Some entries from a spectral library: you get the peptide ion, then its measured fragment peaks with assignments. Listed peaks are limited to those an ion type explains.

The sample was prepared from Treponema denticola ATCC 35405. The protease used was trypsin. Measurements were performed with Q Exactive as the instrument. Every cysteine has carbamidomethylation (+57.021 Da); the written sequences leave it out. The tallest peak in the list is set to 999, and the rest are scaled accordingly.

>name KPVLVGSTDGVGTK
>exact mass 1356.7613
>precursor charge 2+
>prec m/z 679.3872
MZ,Relative intensity,label
1229.6708,101,y13
1132.6167,95,y12
1033.5497,210,y11
1015.5379,44,y11-H2O
954.5332,50,b10
920.4700,295,y10
902.4603,44,y10-H2O
897.5029,46,b9
821.4008,415,y9
803.3928,57,y9-H2O
764.3799,65,y8
677.3469,74,y7
670.3828,58,precursor-H2O(2+)
576.2979,54,y6
537.3771,80,b5
461.2718,290,y5
438.3072,146,b4
404.2517,54,y4
325.2232,195,b3
310.2125,285,int. PVL
308.1969,49,b3-NH3
307.2132,274,b3-H2O
305.1818,289,y3
270.1813,50,int. LVG
248.1610,74,y2
230.1499,177,y2-H2O
226.1551,185,b2
213.1602,48,int. VL
209.1287,45,b2-NH3
197.1286,438,int. PV
185.1651,55,int. VL-CO
169.1336,342,int. PV-CO
157.0975,45,int. VG
147.1129,328,y1
130.0862,223,y1-NH3
129.1023,999,y1-H2O
$$$$
Confidence: near certain

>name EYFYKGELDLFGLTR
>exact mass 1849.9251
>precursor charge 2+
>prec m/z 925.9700
MZ,Relative intensity,label
1558.8232,70,y13
1411.7595,202,y12
1248.6934,380,y11
1231.6624,27,y11-NH3
1120.5989,999,y10
1102.5908,41,y10-H2O
1063.5785,126,y9
934.5349,214,y8
821.4509,147,y7
804.4304,31,y7-NH3
770.3466,25,b6-H2O
706.4254,518,y6
624.8508,135,y11(2+)
593.3401,99,y5
576.3167,29,y5-NH3
446.2719,105,y4
440.1802,140,b3
429.2477,32,y4-NH3
422.1700,103,b3-H2O
415.1828,38,int. GELD
318.1805,27,int. LFG
311.1388,75,int. YF
293.1128,690,b2
292.1651,180,int. YK
283.1437,182,int. YF-CO
276.1661,51,y2
275.1023,137,b2-H2O
265.1180,594,a2
259.1399,51,y2-NH3
243.1331,67,int. EL
229.1171,27,int. LD
215.1389,40,int. LT
201.1234,32,int. LD-CO
197.1280,49,int. LT-H2O
187.0712,29,int. GE
186.1231,25,int. KG
175.1189,179,y1
171.1126,28,int. GL
158.0924,32,y1-NH3
136.0755,482,immonium Y
120.0808,733,immonium F
$$$$
Confidence: near certain